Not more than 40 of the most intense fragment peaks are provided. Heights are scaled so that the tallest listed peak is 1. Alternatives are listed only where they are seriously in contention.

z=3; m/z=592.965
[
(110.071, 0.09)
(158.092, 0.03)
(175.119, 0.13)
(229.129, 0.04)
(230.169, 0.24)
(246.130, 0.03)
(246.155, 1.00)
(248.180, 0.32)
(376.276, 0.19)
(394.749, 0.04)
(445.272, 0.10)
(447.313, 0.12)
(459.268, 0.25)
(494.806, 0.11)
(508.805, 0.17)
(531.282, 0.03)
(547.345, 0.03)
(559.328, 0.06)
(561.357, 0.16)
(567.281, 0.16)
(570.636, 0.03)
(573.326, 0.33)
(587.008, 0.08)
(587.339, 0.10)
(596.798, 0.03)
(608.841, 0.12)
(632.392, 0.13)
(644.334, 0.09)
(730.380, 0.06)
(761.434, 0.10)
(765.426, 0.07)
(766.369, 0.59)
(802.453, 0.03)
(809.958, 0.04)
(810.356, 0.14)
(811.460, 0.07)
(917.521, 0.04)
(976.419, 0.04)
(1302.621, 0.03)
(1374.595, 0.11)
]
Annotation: 246.155 is y2, 766.369 is b12^2, 230.169 is intact tag, 567.281 is b8^2, 175.119 is y1, 644.334 is y6, 110.071 is imm(H), 229.129 is y2-NH3, 158.092 is y1-NH3, 547.345 is b3
Candidate: [TMT6plex]-FAVHTNPDSPVDAR with a sodium ion in place of a proton (+21.982 Da); the site is not settled
Confidence in the match: tentative
Alternative assignments: none close

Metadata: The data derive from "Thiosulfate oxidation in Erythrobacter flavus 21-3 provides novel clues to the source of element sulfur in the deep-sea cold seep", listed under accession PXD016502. organism=Qipengyuania flava. Conditions of this sample: strain: 21-3; genome: CP032228; material: cells; genotype: wild type; medium: 2216E marine broth in artificial seawater. Peptides were produced with trypsin as the protease. Fragment spectra were generated by HCD and measured on Q Exactive Plus.